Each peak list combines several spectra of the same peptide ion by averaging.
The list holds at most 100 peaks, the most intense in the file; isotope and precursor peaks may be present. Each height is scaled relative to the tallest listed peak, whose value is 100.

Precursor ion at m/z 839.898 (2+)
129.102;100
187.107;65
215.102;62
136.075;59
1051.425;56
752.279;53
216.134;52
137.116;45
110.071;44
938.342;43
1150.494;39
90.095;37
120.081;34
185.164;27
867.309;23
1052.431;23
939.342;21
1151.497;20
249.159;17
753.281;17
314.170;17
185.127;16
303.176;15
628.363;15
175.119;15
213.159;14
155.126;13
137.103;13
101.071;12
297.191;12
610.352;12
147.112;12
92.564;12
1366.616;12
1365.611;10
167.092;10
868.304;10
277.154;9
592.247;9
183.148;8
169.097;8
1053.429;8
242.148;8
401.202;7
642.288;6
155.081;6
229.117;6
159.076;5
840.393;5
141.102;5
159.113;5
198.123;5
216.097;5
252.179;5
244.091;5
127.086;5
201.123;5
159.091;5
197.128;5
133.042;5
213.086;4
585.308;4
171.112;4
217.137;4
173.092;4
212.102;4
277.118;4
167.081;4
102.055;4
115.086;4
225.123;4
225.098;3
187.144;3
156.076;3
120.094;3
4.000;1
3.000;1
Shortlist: {"DVVSKVIADC[+57.0215]GCEGRA": 0.99}
Modifications: carbamidomethylation on C10; Theoretical neutral mass: 1677.7814 Da; Source protein: D-tagatose-1,6-bisphosphate aldolase subunit GatY (gatY, P0C8J6); Position in protein: 269-284; Residues whose order the peaks leave open: D1-V2, G11-E13, G14-A16
Identified fragments: 102.055 = E immonium, 133.042 = C(cam) immonium, 187.107 = a2, 215.102 = b2, 303.176 = y3, 314.170 = b3, 401.202 = b4, 592.247 = y6, 610.352 = b6-H2O, 628.363 = b6, 752.279 = y7, 753.281 = y7 iso1, 867.309 = y8, 868.304 = y8 iso1, 938.342 = y9, 939.342 = y9 iso1, 1051.425 = y10, 1052.431 = y10 iso1, 1053.429 = y10 iso2, 1150.494 = y11, 1151.497 = y11 iso1, 1365.611 = y13, 1366.616 = y13 iso1

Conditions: Organism(s): Escherichia coli. Which fragmentation method? HCD.